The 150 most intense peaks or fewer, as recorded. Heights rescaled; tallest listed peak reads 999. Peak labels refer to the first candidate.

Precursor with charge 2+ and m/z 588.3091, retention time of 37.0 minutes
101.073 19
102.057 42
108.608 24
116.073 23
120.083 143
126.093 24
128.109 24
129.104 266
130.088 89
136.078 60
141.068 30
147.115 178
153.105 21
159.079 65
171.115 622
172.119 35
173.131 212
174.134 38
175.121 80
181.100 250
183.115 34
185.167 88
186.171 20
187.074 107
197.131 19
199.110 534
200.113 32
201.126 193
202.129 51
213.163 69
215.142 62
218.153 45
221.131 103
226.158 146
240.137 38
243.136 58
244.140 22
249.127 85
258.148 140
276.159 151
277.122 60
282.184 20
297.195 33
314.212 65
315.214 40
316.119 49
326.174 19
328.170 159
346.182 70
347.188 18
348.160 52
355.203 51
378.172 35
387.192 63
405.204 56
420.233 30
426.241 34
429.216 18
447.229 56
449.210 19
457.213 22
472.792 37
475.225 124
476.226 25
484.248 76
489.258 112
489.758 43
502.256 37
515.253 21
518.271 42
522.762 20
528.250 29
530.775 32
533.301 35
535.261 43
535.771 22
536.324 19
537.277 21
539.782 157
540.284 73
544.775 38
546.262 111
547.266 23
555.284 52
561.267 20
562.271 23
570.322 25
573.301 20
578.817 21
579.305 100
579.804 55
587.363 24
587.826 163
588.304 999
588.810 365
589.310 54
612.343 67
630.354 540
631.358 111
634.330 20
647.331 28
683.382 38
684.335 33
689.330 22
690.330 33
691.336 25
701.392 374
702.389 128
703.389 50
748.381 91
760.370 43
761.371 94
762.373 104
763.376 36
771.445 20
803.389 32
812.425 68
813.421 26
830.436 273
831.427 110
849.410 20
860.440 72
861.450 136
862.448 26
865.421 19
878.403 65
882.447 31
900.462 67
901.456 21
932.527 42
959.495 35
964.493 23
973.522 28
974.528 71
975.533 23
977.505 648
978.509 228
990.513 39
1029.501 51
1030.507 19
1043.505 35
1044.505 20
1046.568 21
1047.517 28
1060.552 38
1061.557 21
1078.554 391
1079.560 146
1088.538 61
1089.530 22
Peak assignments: 147.115 y1 +K, 276.159 y2 +E, 405.204 y3 +E, 533.301 y4 +K, 630.354 y5 +P, 701.392 y6 +A, 830.436 y7 +E, 977.505 y8 +F, 489.258 y8 2+, 1078.554 y9 +T, 539.782 y9 2+, 199.110 b2 +PT, 346.182 b3 +F, 475.225 b4 +E, 546.262 b5 +A, 900.462 b8 +PKE, 1029.501 b9 +E, 515.253 b9 2+, 129.104 y1-H2O, 130.088 y1-NH3, 258.148 y2-H2O, 387.192 y3-H2O, 612.343 y5-H2O, 683.382 y6-H2O, 812.425 y7-H2O, 959.495 y8-H2O, 1060.552 y9-H2O, 530.775 y9-H2O 2+, 181.100 b2-H2O, 328.170 b3-H2O, 457.213 b4-H2O, 528.250 b5-H2O, 882.447 b8-H2O, 171.115 a2, 447.229 a4, 518.271 a5, 579.305 parent-H2O 2+, 221.131 int. TF-CO, 226.158 int. PK, 249.127 int. TF, 277.122 int. FE, 297.195 int. APK, 348.160 int. FEA, 355.203 int. PKE, 378.172 int. TFE, 426.241 int. EAPK, 449.210 int. TFEA, 484.248 int. PKEE, 102.057 imm E, 120.083 imm F, 172.119 a2 iso1, 200.113 b2 iso1, 347.188 b3 iso1, 476.226 b4 iso1, 489.758 y8 2+ iso1, 540.284 y9 2+ iso1, 547.266 b5 iso1, 579.804 parent-H2O 2+ iso1, 631.358 y5 iso1, 702.389 y6 iso1, 703.389 y6 iso2, 978.509 y8 iso1, 1030.507 b9 iso1, 1061.557 y9-H2O iso1, 1079.560 y9 iso1
Likeliest peptide: PTFEAPKEEK
Probability: 99%
Elemental formula: C53H82N12O18
Error: +14.1 ppm
Explained intensity: 61%
Bond coverage: 9 of 9
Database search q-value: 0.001
Source protein: Tyrosine--tRNA ligase (tyrS, A0AAW9JQI6)
Species: Carnobacterium maltaromaticum
Measured neutral mass: 1174.604 Da
Residues whose order the peaks leave open: none

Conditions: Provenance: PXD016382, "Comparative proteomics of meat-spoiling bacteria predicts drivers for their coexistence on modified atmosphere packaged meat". Sample conditions: material: bacterial cells; medium: meat simulation medium; time: exponential growth phase. Peptides were produced with trypsin as the protease. Acquisition: HCD on Q Exactive HF-X.